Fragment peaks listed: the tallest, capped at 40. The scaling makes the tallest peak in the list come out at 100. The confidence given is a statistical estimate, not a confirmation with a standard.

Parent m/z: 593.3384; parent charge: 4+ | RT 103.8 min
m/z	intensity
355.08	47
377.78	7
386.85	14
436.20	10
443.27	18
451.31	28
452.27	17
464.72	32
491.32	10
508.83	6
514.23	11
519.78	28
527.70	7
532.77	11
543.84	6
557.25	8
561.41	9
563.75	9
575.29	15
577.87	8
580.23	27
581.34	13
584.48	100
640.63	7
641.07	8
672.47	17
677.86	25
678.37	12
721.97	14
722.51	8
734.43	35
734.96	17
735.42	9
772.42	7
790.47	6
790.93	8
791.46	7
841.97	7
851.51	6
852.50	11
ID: (tmtpro)-VSPTTIIDLVVGPDGEK(tmtpro) + a sodium ion in place of a proton (+21.982 Da) (site open)
Estimated confidence: 0.90
Also possible: n/a
Protein: VOC domain-containing protein (KY5_7625, A0A291QMF4)
Protein positions: 49-65
Assigned peaks:
355.08	47	?
377.78	7	?
386.85	14	?
436.20	10	y5^2
443.27	18	?
451.31	28	y1
452.27	17	?
464.72	32	y6^2
491.32	10	b2
508.83	6	?
514.23	11	y7^2
519.78	28	?
527.70	7	?
532.77	11	?
543.84	6	?
557.25	8	?
561.41	9	?
563.75	9	y8^2
575.29	15	?
577.87	8	?
580.23	27	y2
581.34	13	y2 iso1
584.48	100	?
640.63	7	?
641.07	8	?
672.47	17	b10^2
677.86	25	y10^2
678.37	12	?
721.97	14	b11^2
722.51	8	?
734.43	35	y11^2
734.96	17	?
735.42	9	?
772.42	7	b5-H2O
790.47	6	b5
790.93	8	y12^2
791.46	7	?
841.97	7	?
851.51	6	?
852.50	11	?

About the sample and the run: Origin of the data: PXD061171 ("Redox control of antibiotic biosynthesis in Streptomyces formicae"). The sample originates from Streptomyces formicae. Sample details: material: whole-cell biomass; medium: SFM agar; time: 5 days growth. The digest was prepared with trypsin. MS instrument: Orbitrap Eclipse | fragmentation: CID. MS2 resolution: low (0.5 m/z tolerance).